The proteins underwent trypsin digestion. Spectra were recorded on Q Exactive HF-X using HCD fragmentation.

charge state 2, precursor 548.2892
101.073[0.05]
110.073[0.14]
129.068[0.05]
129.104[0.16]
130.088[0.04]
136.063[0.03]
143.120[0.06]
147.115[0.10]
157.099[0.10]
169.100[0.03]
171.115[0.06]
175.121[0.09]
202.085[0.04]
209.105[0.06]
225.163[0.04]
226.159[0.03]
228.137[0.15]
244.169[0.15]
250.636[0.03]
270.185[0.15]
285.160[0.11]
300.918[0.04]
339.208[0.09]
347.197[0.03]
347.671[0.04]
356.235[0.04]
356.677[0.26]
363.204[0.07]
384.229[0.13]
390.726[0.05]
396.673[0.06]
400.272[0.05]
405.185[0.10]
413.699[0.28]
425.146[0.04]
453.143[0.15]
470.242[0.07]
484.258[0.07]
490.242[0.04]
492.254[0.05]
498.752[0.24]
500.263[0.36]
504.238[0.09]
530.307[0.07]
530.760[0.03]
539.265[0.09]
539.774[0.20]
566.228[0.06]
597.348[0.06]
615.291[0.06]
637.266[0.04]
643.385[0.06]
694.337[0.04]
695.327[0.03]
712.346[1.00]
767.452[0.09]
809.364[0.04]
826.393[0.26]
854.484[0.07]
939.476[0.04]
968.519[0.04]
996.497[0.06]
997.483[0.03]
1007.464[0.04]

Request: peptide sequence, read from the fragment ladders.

Precursor m/z 548.2892, charge 2+, neutral mass 1094.564 Da.

y ions read from the C-terminal end; the starting point is water plus a proton (19.018):
y1 175.121: +156.103 = R
y3 363.204: +188.083 = possibly S + T
y4 500.263: +137.059 = H
y5 615.291: +115.028 = D
y6 712.346: +97.055 = P
y7 826.393: +114.047 = N
y8 939.476: +113.083 = L/I
y9 996.497: +57.021 = G
From the end of the y ladder to the whole peptide (MH+): 99.07 = V

For the b series, read from the N-terminus and start from a proton (1.007):
b ion 157.099: +156.092 = possibly R, or G + V
b ion 270.185: +113.086 = L/I
b ion 384.229: +114.044 = N

That gives VGLNPDH{188.083}R; these steps do not settle the rest. I and L are not distinguished.

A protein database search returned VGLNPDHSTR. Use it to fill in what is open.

ST weighs 188.080, for the gap of 188.083.
Whole peptide: calculated 1094.547 Da, measured 1094.564.

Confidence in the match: 0.99
Ion assignments: 712.346 [y6], 500.263 [y4], 413.699 [y7^2], 356.677 [y6^2], 826.393 [y7], 498.752 [y9^2], 539.774 [precursor-NH3^2], 129.104 [a2], 270.185 [b3], 228.137 [int(LN)], 110.073 [immonium H], 384.229 [b4], 285.160 [int(GLN)], 157.099 [b2], 405.185 [y7-NH3^2], 175.121 [y1], 470.242 [y8^2], 363.204 [y3], 171.115 [int(GL)], 615.291 [y5], 996.497 [y9], 143.120 [int(GL-CO)], 694.337 [y6-H2O], 939.476 [y8], 347.671 [y6-H2O^2], 356.235 [a4], 490.242 [y9-NH3^2], 809.364 [y7-NH3], 695.327 [y6-NH3]